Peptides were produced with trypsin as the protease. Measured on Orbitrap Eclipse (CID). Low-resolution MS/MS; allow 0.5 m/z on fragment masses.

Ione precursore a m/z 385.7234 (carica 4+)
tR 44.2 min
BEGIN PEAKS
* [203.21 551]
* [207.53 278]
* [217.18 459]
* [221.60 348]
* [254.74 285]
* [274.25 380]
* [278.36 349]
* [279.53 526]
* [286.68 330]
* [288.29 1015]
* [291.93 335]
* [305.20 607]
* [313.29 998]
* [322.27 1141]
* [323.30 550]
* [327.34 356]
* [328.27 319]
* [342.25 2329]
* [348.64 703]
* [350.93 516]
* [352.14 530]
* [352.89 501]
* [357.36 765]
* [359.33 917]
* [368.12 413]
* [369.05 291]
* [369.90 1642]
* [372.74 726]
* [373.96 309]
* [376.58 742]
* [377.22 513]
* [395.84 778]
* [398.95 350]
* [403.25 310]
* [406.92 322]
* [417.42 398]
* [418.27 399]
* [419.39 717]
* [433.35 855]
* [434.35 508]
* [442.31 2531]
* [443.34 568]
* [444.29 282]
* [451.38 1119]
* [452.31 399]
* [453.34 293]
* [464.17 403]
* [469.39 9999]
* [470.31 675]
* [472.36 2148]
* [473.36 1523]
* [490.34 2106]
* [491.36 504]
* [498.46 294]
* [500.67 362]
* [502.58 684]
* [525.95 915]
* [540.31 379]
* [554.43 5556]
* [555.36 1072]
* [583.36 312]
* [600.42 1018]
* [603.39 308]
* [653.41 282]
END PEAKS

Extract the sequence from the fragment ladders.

The 4+ precursor at m/z 385.7234 corresponds to a neutral mass of 1538.864 Da.

The y ions, taken from the C-terminus, build up from water plus a proton (19.018):
y2 274.25: +255.23 = a mass that would fit R + V
y3 403.25: +129.00 = E
y4 540.31: +137.06 = H
y5 653.41: +113.10 = L/I
MH+ exceeds the last y ion by 886.46, corresponding to an unassigned stretch

b ladder as read from the N-terminus, with a proton (1.007) as the base:
b1 433.35: +432.34 = Q with the terminal +304.21
b2 490.34: +56.99 = G
b3 603.39: +113.05 = L/I

Across the two ladders, b 603.39 to the complement of y 653.41: 284.08 = a mass that would fit F + H, or H + M(+15.99), or Q + R

That gives [TMTpro]-QGL(284.08 Da)LHE(255.23 Da); these steps do not settle the rest. Any L could be I.

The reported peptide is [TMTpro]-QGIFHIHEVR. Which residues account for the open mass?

284.08 = FH (calculated 284.127)
255.23 = VR (calculated 255.170)
Calculated mass 1538.864 Da; observed 1538.864 Da.

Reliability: 0.99
Fragment assignments:
  274.25 y2
  313.29 y7^3+
  369.90 y9^3+
  403.25 y3
  433.35 b1
  469.39 y7^2+
  472.36 b2-H2O
  490.34 b2
  491.36 b2 iso1
  525.95 y8^2+
  540.31 y4
  554.43 y9^2+
  603.39 b3
  653.41 y5